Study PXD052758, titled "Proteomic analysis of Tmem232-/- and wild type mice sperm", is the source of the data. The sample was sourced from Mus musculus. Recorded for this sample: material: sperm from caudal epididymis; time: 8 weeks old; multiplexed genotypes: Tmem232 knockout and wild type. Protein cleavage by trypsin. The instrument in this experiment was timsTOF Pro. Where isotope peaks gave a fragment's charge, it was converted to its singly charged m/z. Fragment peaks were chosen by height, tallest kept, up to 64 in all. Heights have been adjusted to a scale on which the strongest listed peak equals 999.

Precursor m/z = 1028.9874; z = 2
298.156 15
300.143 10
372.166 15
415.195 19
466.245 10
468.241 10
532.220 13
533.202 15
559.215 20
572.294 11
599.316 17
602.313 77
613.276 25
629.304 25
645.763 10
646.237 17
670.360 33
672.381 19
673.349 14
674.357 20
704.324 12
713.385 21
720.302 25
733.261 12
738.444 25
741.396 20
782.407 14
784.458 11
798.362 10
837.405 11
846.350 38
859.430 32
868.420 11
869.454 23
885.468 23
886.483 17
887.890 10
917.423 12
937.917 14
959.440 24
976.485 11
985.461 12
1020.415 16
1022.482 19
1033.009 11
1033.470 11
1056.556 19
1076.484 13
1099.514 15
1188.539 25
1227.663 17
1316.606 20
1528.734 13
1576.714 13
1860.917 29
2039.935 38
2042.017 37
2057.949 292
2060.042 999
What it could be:
  LAVWEAAQN(+0.98)GTDEGPEGLAK - 45%
Peak labels: 1188.539 [y12], 1316.606 [y13 +Q], 599.316 [b5], 670.360 [b6 +A], 741.396 [b7 +A], 869.454 [b8 +Q], 782.407 [y8-H2O]